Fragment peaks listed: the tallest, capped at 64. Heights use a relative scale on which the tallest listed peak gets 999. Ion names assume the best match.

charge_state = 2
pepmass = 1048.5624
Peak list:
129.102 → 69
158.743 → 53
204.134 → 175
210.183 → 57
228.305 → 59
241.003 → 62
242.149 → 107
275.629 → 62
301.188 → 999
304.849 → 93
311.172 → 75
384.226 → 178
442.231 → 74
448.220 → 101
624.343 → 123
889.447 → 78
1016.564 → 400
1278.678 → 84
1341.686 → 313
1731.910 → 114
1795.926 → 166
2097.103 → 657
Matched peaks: 129.102 [y1-18], 204.134 [y2], 242.149 [b3], 301.188 [y3], 384.226 [y4-64], 442.231 [b5], 448.220 [y4], 624.343 [b7-18], 889.447 [y9], 1016.564 [prec-64^2], 1341.686 [y13], 1795.926 [b18]
Candidates, best first:
1) AGLAEISLPARQPGSSIM(ox)PGK 0.90
Backbone bonds with an ion: 7 of 20 | Source protein: Aspartate ammonia-lyase (ansB, P26899) | Protein positions: 307-327 | Taxon: Bacillus subtilis | Observed mass: 2095.110 Da | Order not fixed by the main ion series: A1-L3, A4-E5, I6-L8, P9-Q12, P13-I17, G20-K21

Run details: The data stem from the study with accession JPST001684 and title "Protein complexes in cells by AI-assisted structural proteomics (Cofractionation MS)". Material from Bacillus subtilis subsp. subtilis str. 168 was analysed. Sample details: strain: 168. Digested with trypsin. Measured on Q Exactive.